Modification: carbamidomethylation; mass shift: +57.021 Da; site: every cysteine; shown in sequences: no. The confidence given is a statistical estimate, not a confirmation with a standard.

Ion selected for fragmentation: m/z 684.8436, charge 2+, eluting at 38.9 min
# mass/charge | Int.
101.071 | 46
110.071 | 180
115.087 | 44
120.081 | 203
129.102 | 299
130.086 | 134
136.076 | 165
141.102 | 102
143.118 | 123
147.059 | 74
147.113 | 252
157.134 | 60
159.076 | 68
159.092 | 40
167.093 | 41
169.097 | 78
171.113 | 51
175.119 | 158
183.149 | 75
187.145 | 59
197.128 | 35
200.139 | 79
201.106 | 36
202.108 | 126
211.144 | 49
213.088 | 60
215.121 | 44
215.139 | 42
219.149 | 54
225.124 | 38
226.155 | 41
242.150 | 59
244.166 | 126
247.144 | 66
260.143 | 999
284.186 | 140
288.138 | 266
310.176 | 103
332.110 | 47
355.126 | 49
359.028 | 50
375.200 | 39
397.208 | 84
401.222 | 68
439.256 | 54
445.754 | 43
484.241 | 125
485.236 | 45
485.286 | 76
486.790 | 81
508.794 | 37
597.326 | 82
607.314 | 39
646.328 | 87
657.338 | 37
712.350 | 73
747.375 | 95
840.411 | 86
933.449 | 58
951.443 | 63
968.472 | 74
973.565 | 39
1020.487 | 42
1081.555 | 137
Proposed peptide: (+43.01)-MLLQQDLSSYK
Confidence in the match: very high
Chemical formula: C59H97N15O20S
Share of listed intensity explained: 52%
Cleavages seen: 9 of 10
Measured neutral mass: 1367.673 Da
Order taken from the database: M1-L2
Peaks accounted for: 147.113 (y1), 310.176 (y2), 397.208 (y3), 484.241 (y4), 597.326 (y5), 712.350 (y6), 840.411 (y7), 968.472 (y8), 1081.555 (y9), 288.138 (b2), 401.222 (b3), 657.338 (b5), 129.102 (y1-H2O), 130.086 (y1-NH3), 951.443 (y8-NH3), 147.059 (a1), 260.143 (a2), 242.150 (LQ internal), 485.236 (LQQD internal), 101.071 (immonium Q), 136.076 (immonium Y)

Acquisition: The origin of the sample is Homo sapiens. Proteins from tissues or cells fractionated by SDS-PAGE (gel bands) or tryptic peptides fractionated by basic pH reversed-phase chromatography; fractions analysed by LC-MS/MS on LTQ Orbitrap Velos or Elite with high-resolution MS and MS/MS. The protease used was trypsin. MS/MS fragmentation: HCD.